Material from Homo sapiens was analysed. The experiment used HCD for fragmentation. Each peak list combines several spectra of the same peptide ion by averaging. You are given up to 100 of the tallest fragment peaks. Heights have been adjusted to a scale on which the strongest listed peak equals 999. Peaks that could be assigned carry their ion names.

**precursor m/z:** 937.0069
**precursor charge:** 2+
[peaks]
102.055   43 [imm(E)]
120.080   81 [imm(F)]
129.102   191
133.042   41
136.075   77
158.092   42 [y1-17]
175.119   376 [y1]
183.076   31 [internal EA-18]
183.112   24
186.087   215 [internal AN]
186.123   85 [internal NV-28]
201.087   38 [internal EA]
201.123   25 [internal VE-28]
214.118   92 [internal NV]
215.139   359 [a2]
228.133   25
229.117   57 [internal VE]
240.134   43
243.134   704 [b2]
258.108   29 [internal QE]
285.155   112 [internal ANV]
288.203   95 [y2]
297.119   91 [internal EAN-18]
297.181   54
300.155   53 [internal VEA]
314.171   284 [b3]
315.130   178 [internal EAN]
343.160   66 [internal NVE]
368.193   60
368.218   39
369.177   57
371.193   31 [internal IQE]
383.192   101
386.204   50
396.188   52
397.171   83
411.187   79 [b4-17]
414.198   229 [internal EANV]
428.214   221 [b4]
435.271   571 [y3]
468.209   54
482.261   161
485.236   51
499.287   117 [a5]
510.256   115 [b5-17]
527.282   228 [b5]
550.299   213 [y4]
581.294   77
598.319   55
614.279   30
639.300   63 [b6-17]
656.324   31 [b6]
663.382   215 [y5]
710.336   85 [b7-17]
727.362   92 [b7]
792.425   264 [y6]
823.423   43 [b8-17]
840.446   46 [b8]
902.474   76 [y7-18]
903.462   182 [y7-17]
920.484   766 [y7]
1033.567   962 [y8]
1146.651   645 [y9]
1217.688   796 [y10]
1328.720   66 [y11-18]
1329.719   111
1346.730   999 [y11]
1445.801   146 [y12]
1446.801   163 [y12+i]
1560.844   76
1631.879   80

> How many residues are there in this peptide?
Peptide length = 16 residues.

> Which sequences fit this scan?
1. LEANVEALIQEIDFLR, 99%

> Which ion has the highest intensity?
What appears at m/z 1346.730 is y11, namely the last 11 residues (EALIQEIDFLR), charge 1+.